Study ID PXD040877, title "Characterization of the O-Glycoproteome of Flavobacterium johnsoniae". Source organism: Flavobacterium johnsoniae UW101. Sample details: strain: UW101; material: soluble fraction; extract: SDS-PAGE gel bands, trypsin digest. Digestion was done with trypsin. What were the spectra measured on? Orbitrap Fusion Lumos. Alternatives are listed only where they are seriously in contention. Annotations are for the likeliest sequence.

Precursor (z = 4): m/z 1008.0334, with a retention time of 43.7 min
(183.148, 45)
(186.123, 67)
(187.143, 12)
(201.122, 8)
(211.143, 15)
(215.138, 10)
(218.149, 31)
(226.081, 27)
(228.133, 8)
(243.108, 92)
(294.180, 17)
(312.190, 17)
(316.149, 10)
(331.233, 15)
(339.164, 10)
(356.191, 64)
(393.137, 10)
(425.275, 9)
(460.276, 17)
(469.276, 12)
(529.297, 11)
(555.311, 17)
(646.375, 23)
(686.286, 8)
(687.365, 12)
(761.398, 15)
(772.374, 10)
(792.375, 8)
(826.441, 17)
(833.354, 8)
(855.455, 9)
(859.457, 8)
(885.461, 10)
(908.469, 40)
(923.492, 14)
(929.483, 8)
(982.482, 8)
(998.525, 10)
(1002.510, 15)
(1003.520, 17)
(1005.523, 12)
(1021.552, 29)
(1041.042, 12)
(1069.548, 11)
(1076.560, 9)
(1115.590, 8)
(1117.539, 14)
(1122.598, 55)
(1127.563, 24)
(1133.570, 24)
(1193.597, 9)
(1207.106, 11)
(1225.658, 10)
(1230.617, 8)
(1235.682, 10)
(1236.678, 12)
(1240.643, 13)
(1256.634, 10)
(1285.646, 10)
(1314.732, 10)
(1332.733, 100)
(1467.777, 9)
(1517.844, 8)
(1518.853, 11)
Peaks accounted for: 218.149 [y2 +AK] | 331.233 [y3 +I] | 460.276 [y4 +E] | 646.375 [y6 +SV] | 761.398 [y7 +D] | 908.469 [y8 +F] | 1021.552 [y9 +I] | 1122.598 [y10 +T] | 1235.682 [y11 +I] | 1332.733 [y12 +P] | 1517.844 [y14 +GK] | 243.108 [b2 +NQ] | 356.191 [b3 +L] | 469.276 [b4 +L] | 826.441 [b7 +DKN] | 1127.563 [b10 +VSD] | 1240.643 [b11 +I] | 1467.777 [b13 +IN] | 859.457 [b15^2+ +LH] | 923.492 [b16^2+ +Q] | 1133.570 [b20^2+] | 1207.106 [b21^2+ +F] | 1256.634 [b22^2+ +V] | 1003.520 [b27^3+] | 201.122 [y2-17] | 1314.732 [y12-18] | 226.081 [b2-17] | 339.164 [b3-17] | 183.148 [internal PI-28] | 186.123 [internal GK] | 187.143 [internal IT-28] | 211.143 [internal PI] | 215.138 [internal IT] | 228.133 [internal IN] | 294.180 [internal PIT-18] | 312.190 [internal PIT] | 316.149 [internal SDI] | 425.275 [internal PITI] | 687.365 [internal PITIFD] | 1236.678 [y11 isotope] | 1518.853 [y14 isotope]
Shortlist: {"NQLLDKNVSDIINLHQYAGEFVGKPITIFDSVEIAK": 0.99}
Elemental formula: C183H290N46O56; Calculated monoisotopic mass: 4028.1259 Da; Bond coverage: 22 of 35; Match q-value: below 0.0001; Taxon: Flavobacterium johnsoniae; Precursor neutral mass: 4028.104 Da; Order not shown by the fragments: N1-Q2, D5-N7, V8-D10, I12-N13, L14-H15, Y17-E20, G23-K24, S31-V32, A35-K36